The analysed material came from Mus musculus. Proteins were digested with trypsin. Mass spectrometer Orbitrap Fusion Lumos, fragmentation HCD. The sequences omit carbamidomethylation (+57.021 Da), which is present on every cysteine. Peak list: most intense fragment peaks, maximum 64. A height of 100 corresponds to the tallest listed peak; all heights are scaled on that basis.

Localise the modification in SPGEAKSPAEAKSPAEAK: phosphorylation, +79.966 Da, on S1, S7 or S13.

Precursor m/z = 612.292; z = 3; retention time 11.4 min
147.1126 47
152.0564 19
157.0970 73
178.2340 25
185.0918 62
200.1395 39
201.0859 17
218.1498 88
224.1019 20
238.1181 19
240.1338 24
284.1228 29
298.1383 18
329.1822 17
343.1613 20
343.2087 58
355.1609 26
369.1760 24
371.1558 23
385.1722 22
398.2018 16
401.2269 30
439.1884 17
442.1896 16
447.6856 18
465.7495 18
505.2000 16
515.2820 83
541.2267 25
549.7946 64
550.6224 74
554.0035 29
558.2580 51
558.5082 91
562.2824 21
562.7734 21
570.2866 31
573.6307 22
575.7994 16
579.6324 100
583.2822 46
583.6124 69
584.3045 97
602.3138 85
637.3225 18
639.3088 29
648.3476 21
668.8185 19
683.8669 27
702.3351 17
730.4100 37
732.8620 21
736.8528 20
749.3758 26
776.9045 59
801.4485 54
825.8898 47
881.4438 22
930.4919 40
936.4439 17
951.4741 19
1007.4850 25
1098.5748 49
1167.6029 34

A fit to b2 at 185.0918, b6 at 570.2866 and y16^2+ at 825.8898 is obtained with S7 and not with S1. When tested against y11^2+ at 549.7946, y6 at 602.3138 and y8 at 801.4485, the placement at S7 holds and the placement at S13 does not. The site is S7, and the peptide is written SPGEAKS[Phospho]PAEAKSPAEAK.

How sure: 99%
Matched peaks: y1 147.1126 | y2 218.1498 | y5 515.2820 | y6 602.3138 | y7 730.4100 | y8 801.4485 | y8^2+ 401.2269 | y9 930.4919 | y9^2+ 465.7495 | y11 1098.5748 | y11^2+ 549.7946 | y14^2+ 732.8620 | y16^2+ 825.8898 | y17^3+ 583.2822 | b2 185.0918 | b4 371.1558 | b5 442.1896 | b6 570.2866 | y2-18 200.1395 | y3-18 329.1822 | y6-18 584.3045 | y12-98 1167.6029 | y13-98^2+ 648.3476 | y14-98^2+ 683.8669 | y16-98^2+ 776.9045 | b3-18 224.1019 | b7-98 639.3088 | b10-98 936.4439 | b11-98 1007.4850 | a2 157.0970 | a4 343.1613 | parent-98^3+ 579.6324 | internal EA 201.0859 | internal PGE 284.1228 | internal PAE 298.1383 | internal PGEA 355.1609 | internal PAEA 369.1760 | internal SPAE 385.1722 | y17^3+ iso1 583.6124